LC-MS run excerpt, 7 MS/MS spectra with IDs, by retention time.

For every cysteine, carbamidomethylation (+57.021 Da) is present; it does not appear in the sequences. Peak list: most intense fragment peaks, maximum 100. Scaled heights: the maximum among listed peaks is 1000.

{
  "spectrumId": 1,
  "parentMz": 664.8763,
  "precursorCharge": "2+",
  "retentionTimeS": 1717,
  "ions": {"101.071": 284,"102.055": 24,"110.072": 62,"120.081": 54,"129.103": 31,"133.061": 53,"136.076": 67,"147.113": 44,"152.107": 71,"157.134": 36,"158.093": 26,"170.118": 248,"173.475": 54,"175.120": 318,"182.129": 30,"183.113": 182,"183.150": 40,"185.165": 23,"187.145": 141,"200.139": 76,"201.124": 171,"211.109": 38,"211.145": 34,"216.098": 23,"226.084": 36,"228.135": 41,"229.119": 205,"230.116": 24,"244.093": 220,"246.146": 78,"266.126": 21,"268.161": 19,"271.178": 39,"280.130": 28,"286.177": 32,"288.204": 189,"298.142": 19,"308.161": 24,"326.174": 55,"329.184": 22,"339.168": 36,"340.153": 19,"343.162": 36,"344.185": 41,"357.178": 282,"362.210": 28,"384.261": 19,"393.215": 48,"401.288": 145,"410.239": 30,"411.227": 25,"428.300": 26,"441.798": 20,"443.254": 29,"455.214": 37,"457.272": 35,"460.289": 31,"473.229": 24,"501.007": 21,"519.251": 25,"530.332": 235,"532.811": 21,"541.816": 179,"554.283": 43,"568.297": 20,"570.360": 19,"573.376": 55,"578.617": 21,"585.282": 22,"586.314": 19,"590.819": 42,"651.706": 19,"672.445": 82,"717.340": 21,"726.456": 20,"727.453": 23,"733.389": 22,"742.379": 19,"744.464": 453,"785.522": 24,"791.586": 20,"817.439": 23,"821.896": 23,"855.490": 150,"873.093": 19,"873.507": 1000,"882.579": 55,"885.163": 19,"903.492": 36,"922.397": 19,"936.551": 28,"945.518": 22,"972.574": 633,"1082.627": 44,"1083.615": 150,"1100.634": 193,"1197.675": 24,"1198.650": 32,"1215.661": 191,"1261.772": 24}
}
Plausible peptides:
1. LDQVEK[+86.0368]ELLR 90%
Theoretical neutral mass: 1327.7347 Da | Matched intensity: 69% | Bond coverage: 9 of 9
Peak labels:
* 101.07 = Imm-Q
* 102.06 = Imm-E
* 158.09 = y1-NH3
* 175.12 = y1
* 200.14 = internal QV-CO
* 201.12 = a2
* 211.11 = b2-H2O
* 216.10 = internal DQ-CO
* 228.14 = internal QV
* 229.12 = b2
* 244.09 = internal DQ
* 271.18 = y2-NH3
* 288.20 = y2
* 326.17 = internal EK[+86.0368]-H2O
* 329.18 = a3
* 339.17 = b3-H2O
* 340.15 = b3-NH3
* 343.16 = internal DQV
* 344.19 = internal EK[+86.0368]
* 357.18 = b3
* 384.26 = y3-NH3
* 401.29 = y3
* 443.25 = internal VEK[+86.0368]
* 455.21 = internal EK[+86.0368]E-H2O
* 473.23 = internal EK[+86.0368]E
* 530.33 = y4
* 541.82 = y8-H2O 2+
* 726.46 = y5-H2O
* 744.46 = y5
* 855.49 = y6-H2O
* 873.51 = y6
* 972.57 = y7
* 1082.63 = y8-H2O
* 1083.62 = y8-NH3
* 1100.63 = y8
* 1215.66 = y9

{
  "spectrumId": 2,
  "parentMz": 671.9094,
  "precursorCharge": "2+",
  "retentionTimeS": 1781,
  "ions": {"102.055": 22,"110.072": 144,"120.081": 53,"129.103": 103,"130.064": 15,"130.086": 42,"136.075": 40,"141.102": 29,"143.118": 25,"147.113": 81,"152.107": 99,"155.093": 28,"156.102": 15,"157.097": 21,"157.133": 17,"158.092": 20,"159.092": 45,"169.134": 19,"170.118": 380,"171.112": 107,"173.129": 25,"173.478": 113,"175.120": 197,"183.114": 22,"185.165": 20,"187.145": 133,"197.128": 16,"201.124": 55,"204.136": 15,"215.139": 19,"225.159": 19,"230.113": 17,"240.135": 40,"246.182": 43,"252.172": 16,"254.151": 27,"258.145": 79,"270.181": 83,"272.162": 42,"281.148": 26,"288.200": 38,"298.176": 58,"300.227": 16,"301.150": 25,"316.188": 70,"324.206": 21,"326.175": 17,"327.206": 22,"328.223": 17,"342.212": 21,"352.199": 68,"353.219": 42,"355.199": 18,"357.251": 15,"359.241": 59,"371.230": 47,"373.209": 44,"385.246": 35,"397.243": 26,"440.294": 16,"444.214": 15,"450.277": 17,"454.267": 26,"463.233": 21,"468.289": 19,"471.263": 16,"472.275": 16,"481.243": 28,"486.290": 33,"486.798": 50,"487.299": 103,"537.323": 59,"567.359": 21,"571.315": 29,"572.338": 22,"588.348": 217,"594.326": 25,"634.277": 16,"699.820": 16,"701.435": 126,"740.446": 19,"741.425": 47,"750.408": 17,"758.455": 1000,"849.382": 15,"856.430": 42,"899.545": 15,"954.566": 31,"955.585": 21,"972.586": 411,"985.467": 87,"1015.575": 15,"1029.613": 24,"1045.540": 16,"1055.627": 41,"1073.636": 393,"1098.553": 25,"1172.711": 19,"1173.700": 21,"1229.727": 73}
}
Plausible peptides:
1. LGVTK[+86.0368]GLTQALR 90%
Theoretical neutral mass: 1341.7980 Da | Matched intensity: 65% | Bond coverage: 10 of 11
Peak labels:
* 129.10 = internal GV-CO
* 143.12 = a2
* 157.10 = internal GV
* 158.09 = y1-NH3
* 171.11 = b2
* 173.13 = internal VT-CO
* 175.12 = y1
* 183.11 = internal VT-H2O
* 187.15 = internal LT-CO
* 197.13 = internal LT-H2O
* 201.12 = internal VT
* 215.14 = internal LT
* 230.11 = internal TQ
* 240.14 = internal GVT-H2O
* 252.17 = b3-H2O
* 258.15 = internal GVT
* 270.18 = b3
* 272.16 = internal K[+86.0368]G
* 298.18 = internal TK[+86.0368]-H2O
* 301.15 = internal TQA
* 316.19 = internal TK[+86.0368]
* 342.21 = y3-NH3
* 353.22 = b4-H2O
* 355.20 = internal TK[+86.0368]G-H2O
* 359.24 = y3
* 371.23 = b4
* 373.21 = internal TK[+86.0368]G
* 385.25 = internal K[+86.0368]GL
* 472.28 = internal GVTK[+86.0368]
* 486.29 = internal TK[+86.0368]GL
* 486.80 = y8 2+
* 487.30 = y4
* 537.32 = y9 2+
* 588.35 = y5
* 701.44 = y6
* 740.45 = y7-H2O
* 741.43 = y7-NH3
* 758.46 = y7
* 972.59 = y8
* 1073.64 = y9
* 1172.71 = y10
* 1229.73 = y11

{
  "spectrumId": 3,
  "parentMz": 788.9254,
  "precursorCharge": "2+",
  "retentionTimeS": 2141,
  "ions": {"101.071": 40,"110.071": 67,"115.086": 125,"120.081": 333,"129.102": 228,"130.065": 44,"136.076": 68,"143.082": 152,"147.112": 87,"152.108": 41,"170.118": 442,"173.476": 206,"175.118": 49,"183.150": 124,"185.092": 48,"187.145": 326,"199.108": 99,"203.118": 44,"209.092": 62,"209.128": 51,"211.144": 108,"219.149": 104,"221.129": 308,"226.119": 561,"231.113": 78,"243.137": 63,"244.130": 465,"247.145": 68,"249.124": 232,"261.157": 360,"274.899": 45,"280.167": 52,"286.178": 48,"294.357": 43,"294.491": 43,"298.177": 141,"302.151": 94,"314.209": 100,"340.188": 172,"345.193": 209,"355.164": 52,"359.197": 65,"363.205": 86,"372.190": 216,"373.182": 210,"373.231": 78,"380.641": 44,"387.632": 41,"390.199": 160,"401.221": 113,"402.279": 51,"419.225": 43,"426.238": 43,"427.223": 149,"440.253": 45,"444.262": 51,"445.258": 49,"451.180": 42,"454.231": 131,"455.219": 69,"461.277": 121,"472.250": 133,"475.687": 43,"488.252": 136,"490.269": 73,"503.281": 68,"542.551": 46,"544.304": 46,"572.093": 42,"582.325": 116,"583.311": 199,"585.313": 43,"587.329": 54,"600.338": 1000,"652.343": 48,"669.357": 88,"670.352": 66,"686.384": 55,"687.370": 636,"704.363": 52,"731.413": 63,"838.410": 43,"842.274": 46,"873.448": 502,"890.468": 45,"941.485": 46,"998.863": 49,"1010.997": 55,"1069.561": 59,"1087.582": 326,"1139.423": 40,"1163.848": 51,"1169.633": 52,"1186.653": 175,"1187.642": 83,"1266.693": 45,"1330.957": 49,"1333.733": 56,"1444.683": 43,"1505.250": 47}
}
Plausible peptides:
1. AATFVK[+86.0368]WSPLENK 90%
Theoretical neutral mass: 1575.8297 Da | Matched intensity: 67% | Bond coverage: 11 of 12
Peak labels:
* 115.09 = a2
* 120.08 = Imm-F
* 129.10 = y1-H2O
* 143.08 = b2
* 147.11 = y1
* 183.15 = internal PL-CO
* 185.09 = internal SP
* 211.14 = internal PL
* 219.15 = internal FV-CO
* 221.13 = internal TF-CO
* 226.12 = b3-H2O
* 231.11 = internal TF-H2O
* 244.13 = b3
* 247.15 = internal FV
* 249.12 = internal TF
* 261.16 = y2
* 280.17 = internal SPL-H2O
* 298.18 = internal SPL
* 314.21 = internal VK[+86.0368]
* 340.19 = internal PLE
* 372.19 = y3-H2O
* 390.20 = y3
* 401.22 = internal K[+86.0368]W
* 454.23 = internal PLEN
* 461.28 = internal FVK[+86.0368]
* 472.25 = b5-H2O
* 488.25 = internal K[+86.0368]WS
* 490.27 = b5
* 503.28 = y4
* 582.33 = y5-H2O
* 583.31 = y5-NH3
* 600.34 = y5
* 669.36 = y6-H2O
* 670.35 = y6-NH3
* 686.38 = b6-H2O
* 687.37 = y6
* 873.45 = y7
* 890.47 = b7
* 1069.56 = y8-H2O
* 1087.58 = y8
* 1169.63 = b10-H2O
* 1186.65 = y9
* 1187.64 = b10
* 1333.73 = y10

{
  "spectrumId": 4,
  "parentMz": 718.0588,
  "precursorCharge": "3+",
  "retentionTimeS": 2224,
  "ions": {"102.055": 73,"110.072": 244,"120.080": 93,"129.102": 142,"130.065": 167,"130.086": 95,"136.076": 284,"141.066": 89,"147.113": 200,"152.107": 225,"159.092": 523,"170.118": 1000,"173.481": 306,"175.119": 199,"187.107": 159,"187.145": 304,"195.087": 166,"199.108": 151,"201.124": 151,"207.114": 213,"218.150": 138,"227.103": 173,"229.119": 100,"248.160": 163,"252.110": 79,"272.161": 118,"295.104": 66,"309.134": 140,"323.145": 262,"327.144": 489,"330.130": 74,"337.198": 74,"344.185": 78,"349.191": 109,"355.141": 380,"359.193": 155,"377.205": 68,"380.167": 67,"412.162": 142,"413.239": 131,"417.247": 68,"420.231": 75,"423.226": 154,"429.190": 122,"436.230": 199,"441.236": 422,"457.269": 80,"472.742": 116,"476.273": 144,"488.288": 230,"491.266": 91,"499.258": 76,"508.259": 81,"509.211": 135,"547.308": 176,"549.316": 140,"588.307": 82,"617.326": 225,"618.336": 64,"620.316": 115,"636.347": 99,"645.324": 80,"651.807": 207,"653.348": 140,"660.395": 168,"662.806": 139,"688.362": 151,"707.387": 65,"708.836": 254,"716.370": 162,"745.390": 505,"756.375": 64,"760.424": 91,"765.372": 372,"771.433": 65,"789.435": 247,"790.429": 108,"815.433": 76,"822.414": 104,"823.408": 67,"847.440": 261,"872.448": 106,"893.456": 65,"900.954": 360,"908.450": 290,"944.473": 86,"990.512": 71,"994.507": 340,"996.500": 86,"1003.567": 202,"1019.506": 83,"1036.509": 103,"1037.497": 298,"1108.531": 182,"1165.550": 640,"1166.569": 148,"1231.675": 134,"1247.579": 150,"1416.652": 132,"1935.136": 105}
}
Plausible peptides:
1. GHQLLSADVDIK[+86.0368]ELAVETK 90%
Theoretical neutral mass: 2151.1423 Da | Matched intensity: 24% | Bond coverage: 17 of 18
Peak labels:
* 102.06 = Imm-E
* 110.07 = Imm-H
* 129.10 = y1-H2O
* 130.09 = y1-NH3
* 147.11 = y1
* 195.09 = b2
* 248.16 = y2
* 272.16 = internal LSA
* 323.15 = b3
* 330.13 = internal DVD
* 359.19 = y3-H2O
* 377.21 = y3
* 413.24 = internal ELAV
* 436.23 = b4
* 457.27 = internal IK[+86.0368]E
* 476.27 = y4
* 547.31 = y5
* 549.32 = b5
* 618.34 = b6-H2O
* 636.35 = b6
* 660.40 = y6
* 707.39 = b7
* 771.43 = y7-H2O
* 789.44 = y7
* 822.41 = b8
* 944.47 = b17-NH3 2+
* 994.51 = b18-H2O 2+
* 1003.57 = y8
* 1036.51 = b10
* 1231.68 = y10

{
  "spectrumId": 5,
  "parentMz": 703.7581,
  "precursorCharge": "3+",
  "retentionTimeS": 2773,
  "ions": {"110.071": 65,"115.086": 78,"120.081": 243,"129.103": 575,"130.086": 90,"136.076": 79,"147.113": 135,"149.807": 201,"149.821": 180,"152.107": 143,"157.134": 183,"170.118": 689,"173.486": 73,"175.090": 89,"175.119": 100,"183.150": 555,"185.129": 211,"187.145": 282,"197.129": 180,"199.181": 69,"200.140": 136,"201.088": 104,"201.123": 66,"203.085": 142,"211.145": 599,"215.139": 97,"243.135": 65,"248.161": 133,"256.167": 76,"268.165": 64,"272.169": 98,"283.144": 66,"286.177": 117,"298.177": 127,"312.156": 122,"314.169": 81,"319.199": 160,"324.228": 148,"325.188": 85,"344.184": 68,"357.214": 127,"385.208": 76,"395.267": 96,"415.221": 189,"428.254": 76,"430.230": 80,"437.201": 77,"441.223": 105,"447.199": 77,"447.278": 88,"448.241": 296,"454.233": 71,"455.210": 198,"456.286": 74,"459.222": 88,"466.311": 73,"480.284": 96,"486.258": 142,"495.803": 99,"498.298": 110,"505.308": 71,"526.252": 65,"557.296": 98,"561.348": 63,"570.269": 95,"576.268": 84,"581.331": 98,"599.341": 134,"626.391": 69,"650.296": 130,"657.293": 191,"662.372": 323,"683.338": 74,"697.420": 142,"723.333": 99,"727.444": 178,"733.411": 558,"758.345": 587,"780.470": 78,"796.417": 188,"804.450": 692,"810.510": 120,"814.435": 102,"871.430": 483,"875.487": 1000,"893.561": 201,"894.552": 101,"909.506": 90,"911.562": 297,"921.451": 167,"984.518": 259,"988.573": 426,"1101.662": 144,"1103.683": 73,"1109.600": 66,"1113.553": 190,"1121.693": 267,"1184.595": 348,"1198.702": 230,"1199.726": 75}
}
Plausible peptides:
1. IAKPLSSLTPLIAAAK[+86.0368]EATK 90%
Theoretical neutral mass: 2108.2457 Da | Matched intensity: 44% | Bond coverage: 14 of 19
Peak labels:
* 129.10 = y1-H2O
* 130.09 = y1-NH3
* 147.11 = y1
* 157.13 = a2
* 185.13 = b2
* 197.13 = b4-NH3 2+
* 248.16 = y2
* 256.17 = internal IAA
* 298.18 = internal PLS
* 319.20 = y3
* 324.23 = internal PLI
* 357.21 = internal AAK[+86.0368]
* 385.21 = internal PLSS
* 395.27 = internal PLIA
* 415.22 = internal AK[+86.0368]E
* 428.25 = internal AAAK[+86.0368]
* 430.23 = y4-H2O
* 447.28 = b9-H2O 2+
* 448.24 = y4
* 456.29 = b9 2+
* 486.26 = internal AAK[+86.0368]E
* 495.80 = b10-H2O 2+
* 561.35 = b11 2+
* 599.34 = internal PLSSLT
* 662.37 = y5
* 697.42 = b7
* 733.41 = y6
* 804.45 = y7
* 810.51 = b8
* 875.49 = y8
* 911.56 = b9
* 988.57 = y9
* 1101.66 = y10
* 1103.68 = b11-H2O
* 1121.69 = b11
* 1198.70 = y11

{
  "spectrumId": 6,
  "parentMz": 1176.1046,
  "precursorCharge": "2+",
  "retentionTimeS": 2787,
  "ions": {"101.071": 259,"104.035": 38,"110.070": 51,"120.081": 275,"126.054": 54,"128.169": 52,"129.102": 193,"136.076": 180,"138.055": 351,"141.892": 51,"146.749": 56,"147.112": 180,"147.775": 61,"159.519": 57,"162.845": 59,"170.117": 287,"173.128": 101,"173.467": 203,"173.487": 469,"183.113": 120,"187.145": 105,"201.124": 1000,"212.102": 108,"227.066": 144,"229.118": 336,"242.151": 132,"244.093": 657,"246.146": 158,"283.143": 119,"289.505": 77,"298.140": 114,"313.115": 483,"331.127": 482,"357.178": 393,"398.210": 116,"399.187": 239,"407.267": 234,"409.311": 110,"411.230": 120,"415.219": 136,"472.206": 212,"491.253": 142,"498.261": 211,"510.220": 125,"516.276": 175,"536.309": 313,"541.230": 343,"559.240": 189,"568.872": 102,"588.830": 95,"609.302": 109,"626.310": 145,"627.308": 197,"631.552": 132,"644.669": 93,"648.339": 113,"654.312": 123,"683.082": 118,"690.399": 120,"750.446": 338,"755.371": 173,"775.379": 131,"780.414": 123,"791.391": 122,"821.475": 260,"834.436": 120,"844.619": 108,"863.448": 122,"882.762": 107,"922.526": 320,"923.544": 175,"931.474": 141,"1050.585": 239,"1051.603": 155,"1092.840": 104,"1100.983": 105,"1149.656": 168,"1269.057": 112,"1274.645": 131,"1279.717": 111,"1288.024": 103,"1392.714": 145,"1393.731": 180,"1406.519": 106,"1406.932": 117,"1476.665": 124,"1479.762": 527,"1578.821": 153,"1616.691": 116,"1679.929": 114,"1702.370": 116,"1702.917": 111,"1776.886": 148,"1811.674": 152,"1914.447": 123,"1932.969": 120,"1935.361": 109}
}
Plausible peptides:
1. DIQDSLTVSNEVQTAK[+86.0368]EFIK 90%
Theoretical neutral mass: 2350.1904 Da | Matched intensity: 43% | Bond coverage: 14 of 19
Peak labels:
* 101.07 = Imm-Q
* 120.08 = Imm-F
* 129.10 = y1-H2O
* 147.11 = y1
* 201.12 = a2
* 229.12 = b2
* 313.12 = internal QDS-H2O
* 331.13 = internal QDS
* 357.18 = b3
* 407.27 = y3
* 415.22 = internal AK[+86.0368]E
* 472.21 = b4
* 491.25 = internal K[+86.0368]EF
* 536.31 = y4
* 541.23 = b5-H2O
* 559.24 = b5
* 654.31 = b6-H2O
* 750.45 = y5
* 755.37 = b7-H2O
* 821.48 = y6
* 922.53 = y7
* 1050.59 = y8
* 1149.66 = y9
* 1479.76 = y12
* 1578.82 = y13

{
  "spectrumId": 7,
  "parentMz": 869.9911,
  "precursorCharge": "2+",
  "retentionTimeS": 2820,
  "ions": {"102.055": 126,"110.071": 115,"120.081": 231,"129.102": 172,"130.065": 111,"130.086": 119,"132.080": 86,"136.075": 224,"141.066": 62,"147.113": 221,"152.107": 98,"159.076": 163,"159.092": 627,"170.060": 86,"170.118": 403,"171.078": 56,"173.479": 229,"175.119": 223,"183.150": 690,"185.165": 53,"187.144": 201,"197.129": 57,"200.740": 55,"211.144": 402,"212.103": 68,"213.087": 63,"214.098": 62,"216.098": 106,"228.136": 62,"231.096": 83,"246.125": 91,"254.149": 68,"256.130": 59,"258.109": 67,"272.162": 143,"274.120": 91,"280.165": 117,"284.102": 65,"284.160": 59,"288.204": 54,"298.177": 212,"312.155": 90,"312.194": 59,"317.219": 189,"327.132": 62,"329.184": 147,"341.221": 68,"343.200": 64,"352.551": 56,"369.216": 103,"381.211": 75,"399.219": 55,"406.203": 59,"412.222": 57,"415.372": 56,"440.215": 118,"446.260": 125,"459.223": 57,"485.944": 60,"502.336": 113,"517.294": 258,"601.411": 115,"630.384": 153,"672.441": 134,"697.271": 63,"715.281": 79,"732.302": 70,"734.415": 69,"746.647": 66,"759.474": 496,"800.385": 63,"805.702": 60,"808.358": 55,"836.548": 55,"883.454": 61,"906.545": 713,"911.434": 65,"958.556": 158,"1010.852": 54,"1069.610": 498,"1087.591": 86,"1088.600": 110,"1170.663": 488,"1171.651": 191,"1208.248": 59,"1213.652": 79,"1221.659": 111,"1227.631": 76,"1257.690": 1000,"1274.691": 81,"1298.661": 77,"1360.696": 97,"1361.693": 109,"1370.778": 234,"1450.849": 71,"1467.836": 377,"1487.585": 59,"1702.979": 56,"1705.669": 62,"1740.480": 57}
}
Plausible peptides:
1. TGLPLSTYFSAVK[+86.0368]LR 90%
Theoretical neutral mass: 1737.9665 Da | Matched intensity: 40% | Bond coverage: 13 of 14
Peak labels:
* 120.08 = Imm-F
* 136.08 = Imm-Y
* 141.07 = b2-H2O
* 159.08 = b2
* 175.12 = y1
* 254.15 = b3-H2O
* 272.16 = b3
* 280.17 = internal PLS-H2O
* 288.20 = y2
* 298.18 = internal PLS
* 341.22 = a4
* 369.22 = b4
* 502.34 = y3
* 601.41 = y4
* 672.44 = y5
* 734.42 = y12 2+
* 759.47 = y6
* 906.55 = y7
* 1069.61 = y8
* 1170.66 = y9
* 1257.69 = y10
* 1370.78 = y11
* 1467.84 = y12

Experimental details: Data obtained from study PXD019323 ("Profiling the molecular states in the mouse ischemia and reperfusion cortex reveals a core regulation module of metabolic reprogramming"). The sample was prepared from Mus musculus. The study examines how lactate accumulating during the ischemia stage of ischemic stroke affects brain injury through protein lysine lactylation. Label-free proteome and lactylproteome profiling compared mouse ischemic cortex from sham mice, mice after 6 h ischemia, and mice after 1.5 h ischemia plus 24 h reperfusion, with three replicates per group. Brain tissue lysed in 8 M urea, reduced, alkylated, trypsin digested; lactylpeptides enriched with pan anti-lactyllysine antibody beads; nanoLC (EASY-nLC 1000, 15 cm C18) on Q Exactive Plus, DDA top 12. The enzyme used for digestion was trypsin. The spectra come from Q Exactive Plus, and fragmentation was by HCD.